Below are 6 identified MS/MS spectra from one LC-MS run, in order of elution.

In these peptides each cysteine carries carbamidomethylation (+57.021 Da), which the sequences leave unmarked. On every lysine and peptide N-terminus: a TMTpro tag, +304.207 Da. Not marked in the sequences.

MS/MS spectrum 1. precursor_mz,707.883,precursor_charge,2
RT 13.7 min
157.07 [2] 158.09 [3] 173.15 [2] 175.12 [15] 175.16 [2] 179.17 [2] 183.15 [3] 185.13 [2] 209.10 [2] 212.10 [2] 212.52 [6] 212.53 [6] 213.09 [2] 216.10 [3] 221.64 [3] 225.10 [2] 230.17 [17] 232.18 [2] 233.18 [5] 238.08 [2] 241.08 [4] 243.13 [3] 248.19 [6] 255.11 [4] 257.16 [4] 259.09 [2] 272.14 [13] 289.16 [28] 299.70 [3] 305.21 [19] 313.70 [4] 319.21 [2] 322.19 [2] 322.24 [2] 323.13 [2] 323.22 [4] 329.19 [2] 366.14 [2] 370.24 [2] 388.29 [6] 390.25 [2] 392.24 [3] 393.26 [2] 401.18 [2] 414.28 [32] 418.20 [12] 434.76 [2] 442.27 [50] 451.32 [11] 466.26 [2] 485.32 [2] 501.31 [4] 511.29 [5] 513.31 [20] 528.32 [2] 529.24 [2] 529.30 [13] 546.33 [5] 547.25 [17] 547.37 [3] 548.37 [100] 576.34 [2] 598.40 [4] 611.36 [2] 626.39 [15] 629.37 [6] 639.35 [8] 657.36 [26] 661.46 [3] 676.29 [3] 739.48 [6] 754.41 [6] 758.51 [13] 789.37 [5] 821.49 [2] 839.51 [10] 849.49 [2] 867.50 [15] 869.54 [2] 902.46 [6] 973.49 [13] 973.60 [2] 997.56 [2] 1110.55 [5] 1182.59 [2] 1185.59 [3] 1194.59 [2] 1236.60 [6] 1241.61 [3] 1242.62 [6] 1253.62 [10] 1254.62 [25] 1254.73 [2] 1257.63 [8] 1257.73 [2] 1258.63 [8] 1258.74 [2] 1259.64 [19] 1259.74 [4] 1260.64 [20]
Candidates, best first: {"HALLEEENR": "99%"}
Peaks accounted for: y1-NH3 158.09, y1 175.12, y2-NH3 272.14, y2 289.16, cleaved tag 305.21, b4^2 370.24, y3-NH3 401.18, a1 414.28, y3 418.20, b5^2 434.76, b1 442.27, a2 485.32, b2 513.31, y4-H2O 529.24, y4 547.25, a3 598.40, b3 626.39, y5 676.29, b4 739.48, y6 789.37, y7 902.46, y8 973.49, b6 997.56

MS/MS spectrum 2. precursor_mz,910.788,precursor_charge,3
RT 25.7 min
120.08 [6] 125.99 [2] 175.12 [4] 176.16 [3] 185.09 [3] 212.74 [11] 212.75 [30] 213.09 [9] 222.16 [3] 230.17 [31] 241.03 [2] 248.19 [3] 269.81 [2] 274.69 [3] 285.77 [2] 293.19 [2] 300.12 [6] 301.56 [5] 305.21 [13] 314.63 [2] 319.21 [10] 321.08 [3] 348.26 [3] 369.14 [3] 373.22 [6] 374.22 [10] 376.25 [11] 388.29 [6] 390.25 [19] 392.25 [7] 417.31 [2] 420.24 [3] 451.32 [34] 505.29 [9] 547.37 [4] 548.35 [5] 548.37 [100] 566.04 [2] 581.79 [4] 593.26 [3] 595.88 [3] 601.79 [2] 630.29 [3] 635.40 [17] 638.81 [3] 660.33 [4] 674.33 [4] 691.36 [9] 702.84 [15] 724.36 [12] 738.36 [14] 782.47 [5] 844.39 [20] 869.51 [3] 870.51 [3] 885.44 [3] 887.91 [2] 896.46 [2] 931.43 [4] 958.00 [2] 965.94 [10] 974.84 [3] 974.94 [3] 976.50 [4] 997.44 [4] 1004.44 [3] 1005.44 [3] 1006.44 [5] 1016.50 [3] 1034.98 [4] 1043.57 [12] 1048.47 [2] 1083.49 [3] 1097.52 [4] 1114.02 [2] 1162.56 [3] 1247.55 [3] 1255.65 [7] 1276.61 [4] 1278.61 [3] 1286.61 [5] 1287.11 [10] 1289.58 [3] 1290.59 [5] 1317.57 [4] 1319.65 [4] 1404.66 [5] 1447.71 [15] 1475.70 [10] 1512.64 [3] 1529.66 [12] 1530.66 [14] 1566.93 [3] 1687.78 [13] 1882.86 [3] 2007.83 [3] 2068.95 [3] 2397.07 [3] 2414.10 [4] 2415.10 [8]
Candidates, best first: {"AEGEREGEGGAGAPDSSSFSPK": "99%"}
Peaks accounted for: imm. F 120.08, int(SP) 185.09, int(PD) 213.09, y2^2 274.69, int(PDS) 300.12, cleaved tag 305.21, a1 348.26, b1 376.25, y1 451.32, b2 505.29, y2 548.37, b8^2 581.79, b9-NH3^2 601.79, b10-NH3^2 630.29, y3 635.40, b10^2 638.81, b11^2 674.33, b4 691.36, b12^2 702.84, b13^2 738.36, y4 782.47, b15^2 844.39, y5 869.51, y5 M+1 870.51, b16^2 887.91, b17^2 931.43, b18-H2O^2 965.94, b18^2 974.94, b6 976.50, b7-NH3 1016.50, y7 1043.57, b19^2 1048.47, b20-NH3^2 1083.49, b8 1162.56, y9 1255.65, b10 1276.61, b12 1404.66, a13 1447.71, b13 1475.70, b15 1687.78

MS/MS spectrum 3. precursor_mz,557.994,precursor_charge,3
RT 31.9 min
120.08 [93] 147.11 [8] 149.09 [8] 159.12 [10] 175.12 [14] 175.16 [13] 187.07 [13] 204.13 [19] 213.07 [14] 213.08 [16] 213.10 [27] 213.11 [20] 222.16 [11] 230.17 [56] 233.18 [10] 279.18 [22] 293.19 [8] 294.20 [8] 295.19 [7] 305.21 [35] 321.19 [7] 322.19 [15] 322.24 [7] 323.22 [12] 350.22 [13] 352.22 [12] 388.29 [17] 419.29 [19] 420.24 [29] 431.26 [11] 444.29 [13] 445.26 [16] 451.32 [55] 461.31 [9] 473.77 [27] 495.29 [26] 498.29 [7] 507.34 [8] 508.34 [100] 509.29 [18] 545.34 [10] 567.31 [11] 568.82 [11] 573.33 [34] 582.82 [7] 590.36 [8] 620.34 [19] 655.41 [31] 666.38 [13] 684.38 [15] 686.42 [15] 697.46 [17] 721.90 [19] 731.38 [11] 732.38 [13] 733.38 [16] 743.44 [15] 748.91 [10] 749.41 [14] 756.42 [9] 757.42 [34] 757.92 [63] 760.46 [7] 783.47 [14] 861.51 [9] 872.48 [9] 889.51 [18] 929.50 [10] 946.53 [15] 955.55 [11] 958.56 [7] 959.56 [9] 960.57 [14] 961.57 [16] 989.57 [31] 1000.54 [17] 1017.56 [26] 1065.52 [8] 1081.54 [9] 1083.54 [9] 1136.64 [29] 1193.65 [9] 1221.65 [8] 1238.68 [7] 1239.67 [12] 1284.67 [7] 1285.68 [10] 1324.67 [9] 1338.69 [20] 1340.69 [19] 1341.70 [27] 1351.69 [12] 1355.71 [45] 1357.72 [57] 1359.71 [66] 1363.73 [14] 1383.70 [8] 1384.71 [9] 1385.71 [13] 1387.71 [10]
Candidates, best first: {"RELGEGAFGK": "99%"}
Peaks accounted for: imm. F 120.08, cleaved tag 305.21, b5^2 445.26, y1 451.32, b1 461.31, b6^2 473.77, y2 508.34, b7^2 509.29, b2-NH3 573.33, b8^2 582.82, b2 590.36, y3 655.41, b3-NH3 686.42, b4-NH3 743.44, b4 760.46, y5 783.47, a5 861.51, b5-NH3 872.48, b5 889.51, b6-NH3 929.50, b6 946.53, a7 989.57, b7-NH3 1000.54, b7 1017.56, y9-H2O 1193.65, b9 1221.65

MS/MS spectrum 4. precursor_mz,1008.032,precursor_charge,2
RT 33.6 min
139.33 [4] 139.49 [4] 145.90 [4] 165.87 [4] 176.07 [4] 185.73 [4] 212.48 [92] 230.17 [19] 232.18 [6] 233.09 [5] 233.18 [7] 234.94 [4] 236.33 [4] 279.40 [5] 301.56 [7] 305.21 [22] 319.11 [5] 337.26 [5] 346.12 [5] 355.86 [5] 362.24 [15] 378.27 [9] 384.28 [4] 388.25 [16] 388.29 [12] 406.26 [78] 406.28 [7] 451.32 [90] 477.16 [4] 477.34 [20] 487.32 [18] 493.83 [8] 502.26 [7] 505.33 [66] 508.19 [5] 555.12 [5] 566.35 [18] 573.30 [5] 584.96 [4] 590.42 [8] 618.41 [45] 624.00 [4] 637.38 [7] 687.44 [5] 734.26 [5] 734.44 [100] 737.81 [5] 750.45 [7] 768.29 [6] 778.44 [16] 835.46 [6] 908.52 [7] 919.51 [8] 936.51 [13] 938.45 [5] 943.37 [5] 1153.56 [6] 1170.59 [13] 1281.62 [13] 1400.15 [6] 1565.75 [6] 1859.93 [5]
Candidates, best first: {"TVLCGTCGQPADK": "99%"}
Peaks accounted for: cleaved tag 305.21, int(CGT) 319.11, int(CGQ) 346.12, a1 378.27, b1 406.26, y1 451.32, a2 477.34, b2-H2O 487.32, b2 505.33, y2 566.35, a3 590.42, b3 618.41, y3 637.38, y4 734.44, a4 750.45, b4 778.44, b5 835.46, a6 908.52, y6 919.51, b6 936.51, b8 1153.56, b9 1281.62

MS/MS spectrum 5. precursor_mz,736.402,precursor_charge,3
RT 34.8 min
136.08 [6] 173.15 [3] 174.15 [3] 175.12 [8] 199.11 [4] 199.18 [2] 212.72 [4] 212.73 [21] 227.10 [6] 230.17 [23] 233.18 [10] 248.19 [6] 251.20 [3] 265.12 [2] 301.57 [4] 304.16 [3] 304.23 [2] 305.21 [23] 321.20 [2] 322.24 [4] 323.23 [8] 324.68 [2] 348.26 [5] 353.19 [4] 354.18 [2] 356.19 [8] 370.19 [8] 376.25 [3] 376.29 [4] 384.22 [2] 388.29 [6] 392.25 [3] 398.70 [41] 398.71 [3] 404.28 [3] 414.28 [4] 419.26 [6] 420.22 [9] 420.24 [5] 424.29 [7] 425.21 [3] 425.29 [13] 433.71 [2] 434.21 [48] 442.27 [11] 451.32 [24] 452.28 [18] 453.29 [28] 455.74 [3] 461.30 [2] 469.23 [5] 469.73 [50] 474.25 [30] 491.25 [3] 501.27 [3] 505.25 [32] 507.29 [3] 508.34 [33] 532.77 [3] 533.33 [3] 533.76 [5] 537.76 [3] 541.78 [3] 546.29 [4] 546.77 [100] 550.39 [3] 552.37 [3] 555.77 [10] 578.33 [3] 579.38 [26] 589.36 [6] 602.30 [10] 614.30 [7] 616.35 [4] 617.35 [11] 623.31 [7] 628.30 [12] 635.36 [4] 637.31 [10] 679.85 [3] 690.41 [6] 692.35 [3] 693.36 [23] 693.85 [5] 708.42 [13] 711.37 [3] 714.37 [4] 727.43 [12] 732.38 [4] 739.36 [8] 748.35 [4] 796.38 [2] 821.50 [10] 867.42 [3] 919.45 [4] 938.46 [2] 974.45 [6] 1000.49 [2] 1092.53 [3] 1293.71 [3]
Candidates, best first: {"HCHGAAATYILEAGK": "99%"}
Peaks accounted for: imm. Y 136.08, int(TY) 265.12, cleaved tag 305.21, b3^2 370.19, b4^2 398.70, a1 414.28, b5-H2O^2 425.21, b5^2 434.21, b1 442.27, y1 451.32, b6^2 469.73, b7^2 505.25, y2 508.34, b8-H2O^2 546.77, b8^2 555.77, y3 579.38, b2 602.30, b9-H2O^2 628.30, b9^2 637.31, y4-H2O 690.41, b10^2 693.85, y4 708.42, a3 711.37, b3 739.36, b4 796.38, y5 821.50, b5 867.42, b6 938.46, b8-H2O 1092.53

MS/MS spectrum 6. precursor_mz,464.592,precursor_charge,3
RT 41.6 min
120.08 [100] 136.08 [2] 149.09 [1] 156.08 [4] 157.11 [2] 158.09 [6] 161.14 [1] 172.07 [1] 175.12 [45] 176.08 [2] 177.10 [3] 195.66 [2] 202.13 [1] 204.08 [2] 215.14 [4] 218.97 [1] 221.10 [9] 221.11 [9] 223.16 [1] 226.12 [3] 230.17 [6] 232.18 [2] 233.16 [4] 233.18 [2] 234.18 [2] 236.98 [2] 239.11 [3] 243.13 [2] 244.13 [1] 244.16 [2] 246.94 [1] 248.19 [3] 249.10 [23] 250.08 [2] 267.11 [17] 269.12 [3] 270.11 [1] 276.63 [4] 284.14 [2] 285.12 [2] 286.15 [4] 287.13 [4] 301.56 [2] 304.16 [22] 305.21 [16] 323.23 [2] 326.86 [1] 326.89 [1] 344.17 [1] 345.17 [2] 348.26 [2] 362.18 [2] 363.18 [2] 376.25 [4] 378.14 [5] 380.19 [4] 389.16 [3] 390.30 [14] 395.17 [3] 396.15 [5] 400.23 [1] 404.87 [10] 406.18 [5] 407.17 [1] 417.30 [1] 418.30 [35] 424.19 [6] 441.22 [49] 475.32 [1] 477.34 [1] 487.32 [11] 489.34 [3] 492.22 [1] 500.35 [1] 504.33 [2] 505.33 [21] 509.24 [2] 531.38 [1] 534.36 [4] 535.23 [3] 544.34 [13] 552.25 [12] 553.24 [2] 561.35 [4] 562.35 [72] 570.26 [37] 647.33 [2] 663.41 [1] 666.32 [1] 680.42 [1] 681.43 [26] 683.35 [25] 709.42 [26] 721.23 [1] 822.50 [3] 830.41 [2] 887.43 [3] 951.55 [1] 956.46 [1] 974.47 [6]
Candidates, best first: {"LSGFLEHER": "99%"}
Peaks accounted for: imm. F 120.08, y1-H2O 157.11, y1-NH3 158.09, y1 175.12, int(LE-CO) 215.14, y3^2 221.11, int(EH-CO) 239.11, int(LE) 243.13, int(EH-H2O) 249.10, int(EH) 267.11, y4-H2O^2 276.63, y2-H2O 286.15, y2-NH3 287.13, y2 304.16, cleaved tag 305.21, int(LEH-H2O) 362.18, int(EHE-H2O) 378.14, int(LEH) 380.19, a1 390.30, int(EHE) 396.15, b1 418.30, y3-NH3 424.19, y3 441.22, a2 477.34, b2-H2O 487.32, b2 505.33, int(LEHE) 509.24, a3 534.36, b3-H2O 544.34, y4-H2O 552.25, y4-NH3 553.24, b3 562.35, y4 570.26, y5-NH3 666.32, a4 681.43, y5 683.35, b4 709.42, b5 822.50, y6 830.41, y7 887.43, b6 951.55, y8-H2O 956.46, y8 974.47

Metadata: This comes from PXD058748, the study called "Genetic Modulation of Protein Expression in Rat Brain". Sample from Rattus norvegicus. Sample conditions: material: whole brain. Digestion enzyme: trypsin. The measurements used Orbitrap Fusion as the mass spectrometer and HCD for fragmentation.